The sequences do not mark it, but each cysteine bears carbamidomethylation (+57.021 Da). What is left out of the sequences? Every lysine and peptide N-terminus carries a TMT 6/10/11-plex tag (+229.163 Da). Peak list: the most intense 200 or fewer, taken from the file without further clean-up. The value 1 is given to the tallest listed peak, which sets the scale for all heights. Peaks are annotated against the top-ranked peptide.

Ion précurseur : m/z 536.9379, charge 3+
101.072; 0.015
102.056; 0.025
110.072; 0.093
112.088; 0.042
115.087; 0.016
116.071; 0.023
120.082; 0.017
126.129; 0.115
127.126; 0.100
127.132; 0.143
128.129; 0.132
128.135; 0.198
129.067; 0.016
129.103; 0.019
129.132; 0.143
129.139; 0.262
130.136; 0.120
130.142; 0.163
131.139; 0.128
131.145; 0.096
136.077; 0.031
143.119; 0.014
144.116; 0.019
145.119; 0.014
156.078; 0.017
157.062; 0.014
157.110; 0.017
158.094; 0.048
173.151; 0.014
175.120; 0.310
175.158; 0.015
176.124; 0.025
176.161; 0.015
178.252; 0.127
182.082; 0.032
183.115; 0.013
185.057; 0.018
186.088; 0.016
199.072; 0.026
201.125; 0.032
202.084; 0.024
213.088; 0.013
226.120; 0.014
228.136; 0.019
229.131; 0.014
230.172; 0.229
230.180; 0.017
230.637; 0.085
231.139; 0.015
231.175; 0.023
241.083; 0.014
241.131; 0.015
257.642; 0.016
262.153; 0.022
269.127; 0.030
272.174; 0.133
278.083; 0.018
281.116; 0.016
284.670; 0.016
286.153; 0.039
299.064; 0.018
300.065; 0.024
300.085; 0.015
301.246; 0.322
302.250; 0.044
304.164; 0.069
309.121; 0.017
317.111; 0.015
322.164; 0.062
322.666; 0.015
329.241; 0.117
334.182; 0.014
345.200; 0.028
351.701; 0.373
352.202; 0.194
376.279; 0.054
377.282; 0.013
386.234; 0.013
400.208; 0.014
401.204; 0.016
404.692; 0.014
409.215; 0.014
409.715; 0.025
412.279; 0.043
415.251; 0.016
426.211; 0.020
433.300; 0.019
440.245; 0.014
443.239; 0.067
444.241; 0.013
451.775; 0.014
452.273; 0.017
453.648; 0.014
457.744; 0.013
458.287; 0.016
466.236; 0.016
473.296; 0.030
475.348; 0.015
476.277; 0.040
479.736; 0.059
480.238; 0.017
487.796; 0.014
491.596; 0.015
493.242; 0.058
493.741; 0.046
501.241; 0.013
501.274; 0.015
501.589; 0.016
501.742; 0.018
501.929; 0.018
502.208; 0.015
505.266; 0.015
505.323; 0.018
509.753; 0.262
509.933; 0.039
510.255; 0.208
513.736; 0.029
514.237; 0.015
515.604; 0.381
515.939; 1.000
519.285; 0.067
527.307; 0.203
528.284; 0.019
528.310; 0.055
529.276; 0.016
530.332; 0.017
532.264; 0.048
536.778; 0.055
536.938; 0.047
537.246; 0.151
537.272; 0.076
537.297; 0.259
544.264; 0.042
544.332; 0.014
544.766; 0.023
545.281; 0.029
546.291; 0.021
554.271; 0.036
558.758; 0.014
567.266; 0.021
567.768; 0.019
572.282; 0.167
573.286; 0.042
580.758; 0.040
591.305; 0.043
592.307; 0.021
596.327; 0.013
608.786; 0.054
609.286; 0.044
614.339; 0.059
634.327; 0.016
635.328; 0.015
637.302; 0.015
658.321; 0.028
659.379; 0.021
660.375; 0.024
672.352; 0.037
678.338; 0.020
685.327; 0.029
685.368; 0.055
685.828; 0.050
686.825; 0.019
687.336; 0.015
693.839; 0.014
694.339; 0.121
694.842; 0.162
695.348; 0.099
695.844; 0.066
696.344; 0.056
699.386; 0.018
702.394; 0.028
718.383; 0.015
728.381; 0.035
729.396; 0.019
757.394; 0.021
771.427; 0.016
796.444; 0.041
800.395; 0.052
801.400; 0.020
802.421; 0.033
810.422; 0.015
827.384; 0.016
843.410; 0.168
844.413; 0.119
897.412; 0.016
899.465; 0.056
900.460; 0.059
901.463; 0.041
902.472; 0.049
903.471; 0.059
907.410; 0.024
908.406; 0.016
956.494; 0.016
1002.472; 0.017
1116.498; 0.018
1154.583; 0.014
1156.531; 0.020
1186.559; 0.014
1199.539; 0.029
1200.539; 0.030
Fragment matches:
y1	175.120
y2	304.164
y3²⁺	230.637
y5	702.394
y5²⁺	351.701
y6²⁺	409.215
y7²⁺	466.236
y8²⁺	509.753
y9²⁺	567.266
b1	329.241
b2	476.277
b3	591.305
b4	678.338
b6	907.410
y1-H2O	157.110
y1-NH3	158.094
y2-H2O	286.153
y3-NH3	443.239
y4-NH3	572.282
y5-NH3	685.368
y6-NH3	800.395
y6-H2O²⁺	400.208
y8-NH3²⁺	501.241
y9-NH3	1116.498
y9-NH3²⁺	558.758
b2-CH4SO	412.279
b3-CH4SO	527.307
b4-CH4SO	614.339
b5-CH4SO	728.381
b6-CH4SO	843.410
b7-CH4SO	956.494
a1	301.246
p-CH4SO³⁺	515.604
p³⁺	536.938
internal-DSN	317.111
internal-LERE	528.284
imm. E	102.056
imm. R-NH3	112.088
intact tag	230.172
reporter ion	126.129
reporter ion	127.126
reporter ion	127.132
reporter ion	128.129
reporter ion	128.135
reporter ion	129.132
reporter ion	129.139
reporter ion	130.136
reporter ion	130.142
reporter ion	131.139
reporter ion	131.145
y1+i	176.124
y3²⁺+i	231.139
a1+i	302.250
y5²⁺+i	352.202
y3-NH3+i	444.241
y8²⁺+i	510.255
b3-CH4SO+i	528.310
p³⁺+i	537.272
y9²⁺+i	567.768
y4-NH3+i	573.286
b3+i	592.307
y6-NH3+i	801.400
b6-CH4SO+i	844.413
b6+i	908.406
Rank 1: VM(+15.99)DSNDLERER (0.99)
PTMs: oxidation on M2
Theoretical neutral mass: 1607.7776 Da
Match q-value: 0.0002
From protein: Large ribosomal subunit assembly factor BipA (bipA, B8FWE0)
Protein positions: 43-53
Protein's organism: Desulfitobacterium hafniense
Measured neutral mass: 1607.792 Da
Residues the ladder does not order: L7-E8

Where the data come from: The biological material was derived from Desulfitobacterium hafniense DCB-2. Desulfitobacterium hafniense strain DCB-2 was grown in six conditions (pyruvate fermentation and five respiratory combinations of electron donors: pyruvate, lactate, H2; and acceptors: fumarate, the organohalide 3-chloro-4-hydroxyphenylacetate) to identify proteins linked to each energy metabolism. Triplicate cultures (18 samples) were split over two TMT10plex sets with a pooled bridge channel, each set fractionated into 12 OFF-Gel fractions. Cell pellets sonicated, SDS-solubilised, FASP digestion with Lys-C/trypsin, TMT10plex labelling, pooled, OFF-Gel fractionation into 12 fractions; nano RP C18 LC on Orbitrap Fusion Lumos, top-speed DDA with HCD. Recorded for this sample: strain: DCB-2; material: cells; extract: OFF-Gel peptide fraction; fraction: 01. Peptides were produced with trypsin as the protease. Mass spectrometer Orbitrap Fusion Lumos, fragmentation HCD.